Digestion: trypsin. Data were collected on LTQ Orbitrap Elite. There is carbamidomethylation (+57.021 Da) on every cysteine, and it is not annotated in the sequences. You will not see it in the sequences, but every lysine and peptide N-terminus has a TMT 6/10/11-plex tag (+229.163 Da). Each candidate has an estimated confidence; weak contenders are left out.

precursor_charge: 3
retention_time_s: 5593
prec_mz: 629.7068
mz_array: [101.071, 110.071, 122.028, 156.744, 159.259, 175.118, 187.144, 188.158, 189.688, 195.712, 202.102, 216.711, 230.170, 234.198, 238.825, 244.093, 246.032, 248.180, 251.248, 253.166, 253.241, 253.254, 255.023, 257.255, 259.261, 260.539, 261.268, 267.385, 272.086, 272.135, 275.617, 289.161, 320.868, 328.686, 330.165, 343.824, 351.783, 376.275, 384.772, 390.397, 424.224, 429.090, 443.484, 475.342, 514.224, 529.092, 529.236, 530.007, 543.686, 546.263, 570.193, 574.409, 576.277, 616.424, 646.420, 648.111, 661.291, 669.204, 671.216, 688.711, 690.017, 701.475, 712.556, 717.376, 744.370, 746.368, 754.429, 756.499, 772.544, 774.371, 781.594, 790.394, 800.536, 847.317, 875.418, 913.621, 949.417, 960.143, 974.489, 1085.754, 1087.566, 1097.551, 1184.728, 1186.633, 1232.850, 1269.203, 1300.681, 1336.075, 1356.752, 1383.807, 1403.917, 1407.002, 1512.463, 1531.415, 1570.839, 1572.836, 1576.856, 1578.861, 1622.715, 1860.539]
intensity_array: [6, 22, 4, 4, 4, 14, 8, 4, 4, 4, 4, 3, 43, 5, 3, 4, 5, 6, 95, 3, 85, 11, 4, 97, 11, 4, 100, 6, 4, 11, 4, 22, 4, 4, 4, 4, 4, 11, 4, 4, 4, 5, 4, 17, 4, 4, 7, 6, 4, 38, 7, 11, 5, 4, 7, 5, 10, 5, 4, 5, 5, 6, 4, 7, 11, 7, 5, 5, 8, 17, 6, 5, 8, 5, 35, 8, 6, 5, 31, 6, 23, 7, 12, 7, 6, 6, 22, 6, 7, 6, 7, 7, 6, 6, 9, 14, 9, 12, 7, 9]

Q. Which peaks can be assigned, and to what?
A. Imm-Q = 101.071; y(1) = 175.118; cleaved tag = 230.170; y(2)-NH3 = 272.135; y(2) = 289.161; internal TID = 330.165; y(4)-NH3 = 529.236; y(4) = 546.263; y(5) = 661.291; b(2) = 701.475; a(3) = 772.544; y(6) = 774.371; b(3) = 800.536; y(7) = 875.418; b(4) = 913.621; y(8) = 974.489; y(9) = 1087.566; y(10) = 1186.633; y(11) = 1300.681

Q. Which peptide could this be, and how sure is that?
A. KNVIVTIDQENR (0.99)

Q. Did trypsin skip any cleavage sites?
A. 1, namely after K1.